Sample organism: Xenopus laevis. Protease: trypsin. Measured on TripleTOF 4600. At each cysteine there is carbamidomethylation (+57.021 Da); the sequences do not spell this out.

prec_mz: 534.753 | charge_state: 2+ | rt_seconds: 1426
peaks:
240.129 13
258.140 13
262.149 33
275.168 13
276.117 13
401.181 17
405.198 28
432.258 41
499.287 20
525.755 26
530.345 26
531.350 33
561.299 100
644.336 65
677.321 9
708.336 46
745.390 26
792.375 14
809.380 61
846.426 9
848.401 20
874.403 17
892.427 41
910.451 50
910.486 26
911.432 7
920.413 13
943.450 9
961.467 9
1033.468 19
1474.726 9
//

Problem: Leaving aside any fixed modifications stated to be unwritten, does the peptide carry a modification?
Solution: Yes; oxidation on M5.

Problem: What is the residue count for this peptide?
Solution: Length: 10 residues.

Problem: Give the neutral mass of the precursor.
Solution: Result 1067.491 Da; calc: (m/z − 1.00728) × 2.

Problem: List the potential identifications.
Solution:
1. ASTTM[+15.9949]EGLSR, 99%

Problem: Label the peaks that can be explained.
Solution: 262.15 = y2; 405.20 = y7^2+; 432.26 = y4; 525.76 = precursor-18^2+; 561.30 = y5; 644.34 = y6-64; 708.34 = y6; 745.39 = y7-64; 809.38 = y7; 892.43 = y8-18

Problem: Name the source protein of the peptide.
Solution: 3-ketoacyl-CoA thiolase, peroxisomal (acaa1.L, Q7SYR2), residues 245 to 254; number of other genes with the same peptide: 1.

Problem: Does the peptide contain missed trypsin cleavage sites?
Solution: Missed sites: 0.

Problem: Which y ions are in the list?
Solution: y2, y4, y5, y6 and y7.